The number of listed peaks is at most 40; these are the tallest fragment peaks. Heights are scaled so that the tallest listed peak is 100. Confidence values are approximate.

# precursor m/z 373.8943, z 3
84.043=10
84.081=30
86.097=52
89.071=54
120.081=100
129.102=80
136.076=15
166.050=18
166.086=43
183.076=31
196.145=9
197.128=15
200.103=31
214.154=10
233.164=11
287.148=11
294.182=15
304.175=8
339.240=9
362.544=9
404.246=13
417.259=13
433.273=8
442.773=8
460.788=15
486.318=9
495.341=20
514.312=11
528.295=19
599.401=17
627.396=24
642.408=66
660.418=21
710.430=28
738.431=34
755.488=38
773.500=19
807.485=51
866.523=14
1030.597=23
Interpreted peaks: 84.043 imm. Q-NH3, 84.081 imm. K-NH3, 86.097 imm. L/I, 120.081 imm. F, 166.086 y1, 183.076 b2-NH3, 200.103 b2, 294.182 y2, 339.240 int. PLK, 404.246 y6++, 417.259 int. IFR, 460.788 y7++, 495.341 int. RPLK, 514.312 int. IFRP, 660.418 y5, 807.485 y6
Assignment: AQIFRPLKF - 99%
Calculated monoisotopic mass: 1118.6600 Da | Precursor error: +0.9 ppm | Explained intensity: 46% | Backbone bonds with an ion: 5 of 8 | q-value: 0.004 | Observed mass: 1118.661 Da | Residues whose order the peaks leave open: A1-Q2, R5-L7

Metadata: In terms of species, the sample is from Homo sapiens. The sample: extract: MHC class I immunoprecipitated peptides. The peptides were not produced by a protease digestion step. The measurements were made on orbitrap.